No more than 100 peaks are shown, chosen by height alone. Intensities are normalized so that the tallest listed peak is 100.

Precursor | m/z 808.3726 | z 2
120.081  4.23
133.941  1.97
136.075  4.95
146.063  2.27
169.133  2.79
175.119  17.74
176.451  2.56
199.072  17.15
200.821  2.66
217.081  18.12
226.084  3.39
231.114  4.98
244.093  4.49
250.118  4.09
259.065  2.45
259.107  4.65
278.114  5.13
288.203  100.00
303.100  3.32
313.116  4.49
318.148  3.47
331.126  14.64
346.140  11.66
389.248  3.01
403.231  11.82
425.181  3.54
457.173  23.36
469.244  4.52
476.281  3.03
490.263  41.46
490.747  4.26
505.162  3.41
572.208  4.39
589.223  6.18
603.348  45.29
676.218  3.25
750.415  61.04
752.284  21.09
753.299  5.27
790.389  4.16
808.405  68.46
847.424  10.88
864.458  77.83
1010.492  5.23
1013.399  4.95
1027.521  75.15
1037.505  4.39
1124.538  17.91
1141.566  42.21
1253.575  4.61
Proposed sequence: (pyro)-QFSENYNFLSDIR
Certainty: 99%
PTMs: cyclisation to pyroglutamate on the N-terminus
Elemental formula: C73H102N18O24
Error: -0.5 ppm
Organism: Trichoplusia ni
Neutral mass: 1614.731 Da
Fragment annotation: imm(F) 120.081 | imm(Y) 136.075 | y1 175.119 | int SE-H2O 199.072 | int SE 217.081 | int EN-H2O 226.084 | a2 231.114 | int EN 244.093 | int NY-CO 250.118 | b2 259.107 | int NY 278.114 | y2 288.203 | int SEN-H2O 313.116 | a3 318.148 | int SEN 331.126 | b3 346.140 | y3 403.231 | int YNF 425.181 | b4-H2O 457.173 | y4 490.263 | b5 589.223 | y5 603.348 | y6 750.415 | b6 752.284 | y7-NH3 847.424 | y7 864.458 | y8-NH3 1010.492 | b8 1013.399 | y8 1027.521 | y9-NH3 1124.538 | y9 1141.566 | y10-NH3 1253.575

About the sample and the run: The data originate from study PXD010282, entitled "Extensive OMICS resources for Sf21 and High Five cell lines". Species in the dataset: Spodoptera frugiperda and Trichoplusia ni. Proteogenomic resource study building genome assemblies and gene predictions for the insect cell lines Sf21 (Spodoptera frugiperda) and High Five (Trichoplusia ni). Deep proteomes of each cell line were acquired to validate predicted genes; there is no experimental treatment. Recorded for this sample: strain: High Five; material: cells; extract: tryptic peptides, high pH reversed-phase prefractionated; method: MaxQuant Andromeda peak list, HCD FTMS. Protein digestion was performed with trypsin. Peaks come from MaxQuant's processed lists, in which most multiply charged fragments are given as 1+.